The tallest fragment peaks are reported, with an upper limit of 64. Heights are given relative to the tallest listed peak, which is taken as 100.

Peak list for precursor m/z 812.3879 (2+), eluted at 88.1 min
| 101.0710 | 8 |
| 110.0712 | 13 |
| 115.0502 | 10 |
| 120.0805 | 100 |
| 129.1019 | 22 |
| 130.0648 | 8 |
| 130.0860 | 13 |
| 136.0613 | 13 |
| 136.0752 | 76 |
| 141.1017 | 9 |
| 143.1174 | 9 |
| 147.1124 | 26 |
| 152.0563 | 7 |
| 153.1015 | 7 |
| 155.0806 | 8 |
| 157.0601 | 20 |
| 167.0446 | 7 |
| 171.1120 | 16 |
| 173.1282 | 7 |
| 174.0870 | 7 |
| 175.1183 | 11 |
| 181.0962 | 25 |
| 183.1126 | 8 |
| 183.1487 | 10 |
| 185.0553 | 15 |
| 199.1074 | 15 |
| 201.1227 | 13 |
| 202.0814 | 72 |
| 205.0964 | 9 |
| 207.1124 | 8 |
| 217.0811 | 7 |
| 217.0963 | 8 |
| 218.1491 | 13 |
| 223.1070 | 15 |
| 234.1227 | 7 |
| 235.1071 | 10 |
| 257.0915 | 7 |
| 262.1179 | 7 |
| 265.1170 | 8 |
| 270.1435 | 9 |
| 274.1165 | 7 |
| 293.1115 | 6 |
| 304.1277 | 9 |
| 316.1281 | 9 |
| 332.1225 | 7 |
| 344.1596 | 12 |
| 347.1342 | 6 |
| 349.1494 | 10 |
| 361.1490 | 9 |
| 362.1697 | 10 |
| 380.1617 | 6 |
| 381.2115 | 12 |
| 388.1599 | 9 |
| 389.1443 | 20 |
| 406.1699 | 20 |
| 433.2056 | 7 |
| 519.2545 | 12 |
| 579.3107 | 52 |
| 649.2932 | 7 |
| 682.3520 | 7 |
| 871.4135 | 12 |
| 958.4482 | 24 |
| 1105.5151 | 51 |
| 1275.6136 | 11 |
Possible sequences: {"SNFGIFSYEPTYAK": 0.99}
Calculated monoisotopic mass: 1622.7617 Da
Matched intensity: 76%
Backbone bonds with an ion: 10 of 13
Protein: Uncharacterized protein (Bm8311, A0A4E9FU67)
Protein positions: 217-230
Fragment ions: 120.08 imm F | 136.08 imm Y | 202.08 b2 | 579.31 y5 | 1105.52 y9 | 147.11 y1 | 181.10 internal PT-H2O | 958.45 y8 | 129.10 y1-H2O | 389.14 b4-NH3 | 406.17 b4 | 171.11 internal GI | 199.11 internal PT | 185.06 b2-NH3 | 218.15 y2 | 130.09 y1-NH3 | 201.12 y2-NH3 | 381.21 y3 | 344.16 internal PTY-H2O | 519.25 b5 | 871.41 y7 | 1275.61 y11 | 235.11 internal FS | 349.15 b3 | 362.17 internal PTY | 388.16 b4-H2O | 143.12 internal GI-CO | 205.10 internal FG | 217.10 internal FS-H2O | 207.11 internal FS-CO | 265.12 internal TY | 433.21 internal PTYA | 262.12 internal NF | 234.12 internal NF-CO | 649.29 b6-NH3 | 332.12 b3-NH3 | 174.09 a2 | 293.11 internal YE

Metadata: The sample was taken from Brugia malayi. The study maps N-linked glycosylation sites across the proteome of the filarial parasite Brugia malayi at three host stages: adult female worms, adult male worms and microfilariae. Tryptic peptides were deglycosylated with PNGase F in 18O water, either without enrichment (total) or after Fbs1-GYR enrichment of N-glycopeptides. Each stage sample was a pooled lysate analysed in technical triplicate. Recorded for this sample: material: microfilariae; time: microfilariae; treatment: PNGase F deglycosylation in 18O water; extract: total tryptic peptides (no enrichment). The proteins underwent trypsin digestion. Mass spectrometer: Q Exactive. Fragmentation method: HCD.